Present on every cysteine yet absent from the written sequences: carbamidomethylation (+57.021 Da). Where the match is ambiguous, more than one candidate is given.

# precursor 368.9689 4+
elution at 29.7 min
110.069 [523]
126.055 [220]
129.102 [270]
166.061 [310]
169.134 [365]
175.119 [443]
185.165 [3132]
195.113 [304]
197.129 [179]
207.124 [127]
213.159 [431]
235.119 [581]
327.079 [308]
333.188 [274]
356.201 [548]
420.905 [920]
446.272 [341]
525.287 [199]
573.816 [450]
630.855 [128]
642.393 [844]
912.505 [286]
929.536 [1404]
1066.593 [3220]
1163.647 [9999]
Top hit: LVPPHMRPVLASR (0.99)
Matched intensity: 96%; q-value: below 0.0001
Peak labels: 175.119 y1 | 333.188 y3 | 446.272 y4 | 642.393 y6 | 929.536 y8 | 1066.593 y9 | 356.201 y9+++ | 1163.647 y10 | 630.855 y11++ | 420.905 y11+++ | 213.159 b2 | 912.505 y8-NH3 | 525.287 y9-NH3++ | 573.816 y10-NH3++ | 185.165 a2 | 169.134 internal VP-CO | 195.113 internal PP | 197.129 internal VP | 207.124 internal PH-CO | 235.119 internal PH | 110.069 imm H

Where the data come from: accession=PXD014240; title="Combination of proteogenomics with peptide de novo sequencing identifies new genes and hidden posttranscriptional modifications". Organism(s): Sordaria macrospora. Recorded for this sample: strain: R19027 (wild type); genotype: wild type; genome: PRJNA391581; material: mycelium; time: 7 days; medium: BMM liquid medium; method: trypsin digestion, pH 8. The proteins had been digested by trypsin.